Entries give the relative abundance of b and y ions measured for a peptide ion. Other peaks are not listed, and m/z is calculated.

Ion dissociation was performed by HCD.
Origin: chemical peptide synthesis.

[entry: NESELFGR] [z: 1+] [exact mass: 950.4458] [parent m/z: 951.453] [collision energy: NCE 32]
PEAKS
175.119;0.60 = y1,
244.093;0.54 = b2,
331.125;0.23 = b3,
379.209;0.23 = y3,
460.167;0.73 = b4,
492.293;0.69 = y4,
573.251;0.34 = b5,
708.367;1.00 = y6

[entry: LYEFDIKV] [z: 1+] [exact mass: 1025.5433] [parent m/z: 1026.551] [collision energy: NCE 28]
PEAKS
246.181;0.37 = y2,
277.155;0.25 = b2,
359.265;0.26 = y3,
406.197;0.37 = b3,
474.292;0.10 = y4,
621.361;0.22 = y5,
668.293;1.00 = b5,
750.403;0.19 = y6,
781.377;0.38 = b6

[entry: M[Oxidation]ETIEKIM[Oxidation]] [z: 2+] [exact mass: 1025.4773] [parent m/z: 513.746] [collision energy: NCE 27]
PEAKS
166.053;0.32 = y1,
277.085;0.76 = b2,
279.137;0.16 = y2,
325.183;0.03 = y5(2+),
375.707;0.02 = y6(2+),
378.133;0.26 = b3,
407.232;0.29 = y3,
491.217;0.04 = b4,
536.275;0.78 = y4,
620.260;0.05 = b5,
649.359;0.59 = y5,
750.407;1.00 = y6,
861.439;0.18 = b7,
879.449;0.15 = y7

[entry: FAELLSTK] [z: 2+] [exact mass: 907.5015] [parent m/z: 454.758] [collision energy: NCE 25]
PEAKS
147.113;0.02 = y1,
219.113;0.49 = b2,
248.160;0.04 = y2,
335.193;0.14 = y3,
348.155;0.11 = b3,
448.277;0.15 = y4,
461.239;0.04 = b4,
561.361;0.25 = y5,
574.324;0.01 = b5,
690.403;1.00 = y6,
761.440;0.57 = y7

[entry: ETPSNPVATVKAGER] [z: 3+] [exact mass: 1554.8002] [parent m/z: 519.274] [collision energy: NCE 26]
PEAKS
231.098;0.09 = b2,
416.238;0.02 = y8(2+),
432.220;0.06 = y4,
514.298;0.62 = y10(2+),
560.315;0.04 = y5,
571.320;0.21 = y11(2+),
614.836;0.26 = y12(2+),
663.362;1.00 = y13(2+),
760.431;0.04 = y7,
831.468;0.06 = y8,
1027.589;0.06 = y10

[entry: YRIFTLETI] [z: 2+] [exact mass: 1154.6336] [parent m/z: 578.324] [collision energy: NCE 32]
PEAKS
132.102;0.34 = y1,
233.150;0.45 = y2,
320.172;0.06 = b2,
580.324;0.08 = b4,
681.372;0.29 = b5,
794.456;0.53 = b6,
923.499;1.00 = b7,
1024.546;0.17 = b8

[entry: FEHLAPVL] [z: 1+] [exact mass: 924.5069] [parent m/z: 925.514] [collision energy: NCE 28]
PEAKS
328.223;0.06 = y3,
399.260;0.05 = y4,
414.177;0.43 = b3,
527.261;0.44 = b4,
598.298;1.00 = b5,
649.403;0.07 = y6,
695.351;0.03 = b6,
794.420;0.10 = b7

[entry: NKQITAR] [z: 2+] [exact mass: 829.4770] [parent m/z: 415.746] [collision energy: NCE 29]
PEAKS
175.119;0.18 = y1,
243.145;0.11 = b2,
246.156;0.03 = y2,
347.204;0.14 = y3,
358.724;0.15 = y6(2+),
371.204;0.10 = b3,
460.288;0.35 = y4,
588.346;1.00 = y5,
716.441;0.03 = y6

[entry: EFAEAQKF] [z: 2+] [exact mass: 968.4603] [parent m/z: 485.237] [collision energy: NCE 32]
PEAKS
166.086;0.79 = y1,
277.118;0.84 = b2,
294.181;0.92 = y2,
348.155;0.28 = b3,
493.277;0.40 = y4,
693.357;1.00 = y6,
804.389;0.16 = b7

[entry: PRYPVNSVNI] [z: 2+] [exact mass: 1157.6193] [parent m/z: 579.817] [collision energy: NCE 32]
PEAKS
132.102;0.17 = y1,
246.145;0.65 = y2,
254.161;0.22 = b2,
307.176;0.09 = b5(2+),
345.213;0.02 = y3,
364.198;0.28 = b6(2+),
407.714;0.39 = b7(2+),
417.224;0.14 = b3,
457.248;0.05 = b8(2+),
514.277;0.09 = b4,
613.346;0.53 = b5,
727.389;0.57 = b6,
814.421;1.00 = b7,
905.473;0.02 = y8,
913.489;0.80 = b8,
1027.532;0.28 = b9,
1061.574;0.02 = y9

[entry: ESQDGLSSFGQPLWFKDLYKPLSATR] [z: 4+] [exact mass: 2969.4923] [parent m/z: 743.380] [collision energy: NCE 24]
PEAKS
217.082;0.04 = b2,
322.690;0.10 = y6(2+),
345.140;0.03 = b3,
386.737;0.03 = y7(2+),
434.236;0.03 = y4,
460.167;0.04 = b4,
517.189;0.03 = b5,
524.811;0.06 = y9(2+),
542.300;0.03 = y13(3+),
612.345;0.24 = y15(3+),
630.273;0.06 = b6,
644.373;0.21 = y6,
646.372;0.03 = y11(2+),
655.031;0.01 = y16(3+),
674.039;0.22 = y17(3+),
719.906;0.04 = y12(2+),
723.061;0.22 = y18(3+),
752.072;0.37 = y19(3+),
772.468;0.01 = y7,
781.083;1.00 = y20(3+),
812.946;0.06 = y13(2+),
818.778;0.12 = y21(3+),
837.785;0.24 = y22(3+),
869.488;0.01 = y14(2+),
876.127;0.24 = y23(3+),
918.014;0.29 = y15(2+),
918.813;0.03 = y24(3+),
982.044;0.01 = y16(2+),
1010.554;0.07 = y17(2+),
1084.089;0.03 = y18(2+),
1127.605;0.01 = y19(2+),
1171.121;0.01 = y20(2+)

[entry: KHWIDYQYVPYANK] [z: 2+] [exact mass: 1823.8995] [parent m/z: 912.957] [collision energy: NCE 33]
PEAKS
147.113;0.06 = y1,
261.156;0.22 = y2,
266.161;0.23 = b2,
332.193;0.19 = y3,
452.240;0.11 = b3,
486.240;0.01 = b7(2+),
495.256;0.08 = y4,
565.325;0.06 = b4,
567.772;0.04 = b8(2+),
592.309;1.00 = y5,
617.306;0.03 = b9(2+),
680.352;0.06 = b5,
691.377;0.09 = y6,
843.415;0.07 = b6,
848.910;0.07 = y13(2+),
854.441;0.05 = y7,
971.473;0.06 = b7,
982.499;0.02 = y8,
1134.537;0.09 = b8,
1145.563;0.04 = y9,
1233.605;0.19 = b9,
1260.589;0.05 = y10,
1373.674;0.05 = y11,
1493.721;0.01 = b11,
1559.753;0.06 = y12

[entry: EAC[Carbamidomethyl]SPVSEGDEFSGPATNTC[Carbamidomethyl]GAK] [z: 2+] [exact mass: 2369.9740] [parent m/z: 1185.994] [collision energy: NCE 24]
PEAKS
147.113;0.09 = y1,
201.087;0.02 = b2,
218.150;0.04 = y2,
275.171;0.18 = y3,
361.118;0.19 = b3,
435.202;0.18 = y4,
448.150;0.25 = b4,
536.250;0.25 = y5,
545.202;0.07 = b5,
644.271;0.36 = b6,
650.293;0.39 = y6,
731.303;0.14 = b7,
751.340;0.31 = y7,
822.377;0.05 = y8,
860.345;0.28 = b8,
864.362;0.08 = y17(2+),
913.897;0.02 = y18(2+),
917.367;0.05 = b9,
919.430;0.44 = y9,
962.423;1.00 = y19(2+),
976.452;0.79 = y10,
1005.939;0.38 = y20(2+),
1032.394;0.09 = b10,
1063.484;0.79 = y11,
1085.954;0.15 = y21(2+),
1121.473;0.02 = y22(2+),
1161.436;0.21 = b11,
1210.552;0.42 = y12,
1308.505;0.16 = b12,
1339.595;0.25 = y13,
1395.537;0.12 = b13,
1452.558;0.09 = b14,
1454.622;0.09 = y14,
1511.643;0.60 = y15,
1620.648;0.05 = b16,
1640.686;0.21 = y16,
1721.696;0.04 = b17,
1727.718;0.58 = y17,
1923.839;0.21 = y19